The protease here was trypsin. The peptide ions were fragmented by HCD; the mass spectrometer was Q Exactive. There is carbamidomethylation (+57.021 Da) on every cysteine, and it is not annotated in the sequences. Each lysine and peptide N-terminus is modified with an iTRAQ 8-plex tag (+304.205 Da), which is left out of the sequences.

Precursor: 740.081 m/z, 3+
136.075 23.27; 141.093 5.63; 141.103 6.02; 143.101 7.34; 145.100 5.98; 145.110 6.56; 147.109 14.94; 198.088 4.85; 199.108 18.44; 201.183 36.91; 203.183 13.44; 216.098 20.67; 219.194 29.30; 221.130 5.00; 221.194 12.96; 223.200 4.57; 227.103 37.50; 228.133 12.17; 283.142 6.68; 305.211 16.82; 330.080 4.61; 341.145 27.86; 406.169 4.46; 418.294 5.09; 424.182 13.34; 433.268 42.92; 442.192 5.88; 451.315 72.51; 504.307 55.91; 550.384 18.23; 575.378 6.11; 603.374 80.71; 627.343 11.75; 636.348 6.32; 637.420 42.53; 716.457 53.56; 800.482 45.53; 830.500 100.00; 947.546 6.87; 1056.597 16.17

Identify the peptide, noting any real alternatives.
QAVINPENTFYSVK
Certainty: very high
Alternatives: -

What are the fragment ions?
136.08 immonium Y; 198.09 int NT-H2O; 199.11 int PE-CO; 216.10 int NT; 227.10 int PE; 228.13 int IN; 305.21 cleaved tag; 341.15 int NPE; 433.27 b1; 442.19 int PENT; 451.32 y1; 504.31 b2; 550.38 y2; 575.38 a3; 603.37 b3; 637.42 y3; 716.46 b4; 800.48 y4; 830.50 b5; 947.55 y5; 1056.60 b7

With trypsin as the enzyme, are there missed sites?
None present.

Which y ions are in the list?
y1, y2, y3, y4 and y5.